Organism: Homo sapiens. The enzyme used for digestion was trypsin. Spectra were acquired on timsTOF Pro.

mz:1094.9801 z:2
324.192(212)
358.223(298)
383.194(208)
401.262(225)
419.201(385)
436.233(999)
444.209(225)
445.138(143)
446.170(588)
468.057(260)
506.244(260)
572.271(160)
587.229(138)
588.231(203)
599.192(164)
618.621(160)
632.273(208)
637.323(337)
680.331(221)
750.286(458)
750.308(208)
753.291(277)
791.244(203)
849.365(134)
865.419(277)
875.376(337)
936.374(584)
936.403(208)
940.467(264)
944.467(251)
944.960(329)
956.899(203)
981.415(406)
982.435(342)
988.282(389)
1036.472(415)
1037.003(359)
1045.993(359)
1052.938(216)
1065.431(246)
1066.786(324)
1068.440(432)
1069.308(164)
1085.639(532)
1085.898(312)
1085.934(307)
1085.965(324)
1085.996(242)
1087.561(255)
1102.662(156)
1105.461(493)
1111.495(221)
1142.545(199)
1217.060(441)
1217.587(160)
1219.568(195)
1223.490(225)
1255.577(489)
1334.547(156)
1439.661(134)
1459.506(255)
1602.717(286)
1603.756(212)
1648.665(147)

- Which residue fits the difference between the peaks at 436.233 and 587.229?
  It works out to 150.996, which fits cysteine (C) with trioxidation (residue mass 150.994).

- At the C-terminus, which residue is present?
  Residue: arginine (R).

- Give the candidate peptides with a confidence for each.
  {"GGLDVTHGQTGTESVYC(triox)NFR": 0.85}

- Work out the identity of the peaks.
  419.201 y3-NH3; 436.233 y3; 587.229 y4; 680.331 b7; 750.286 y5; 849.365 y6; 865.419 b9; 936.374 y7; 981.415 y17++; 1065.431 y8; 1085.965 prec-H2O++; 1223.490 y10; 1439.661 b15; 1602.717 b16

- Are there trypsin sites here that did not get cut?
  None were missed.

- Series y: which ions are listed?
  y3, y4, y5, y6, y7, y8, y10 and y17.

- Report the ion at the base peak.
  The identity of the m/z 436.233 peak is y3: the last 3 residues (NFR), charge 1+.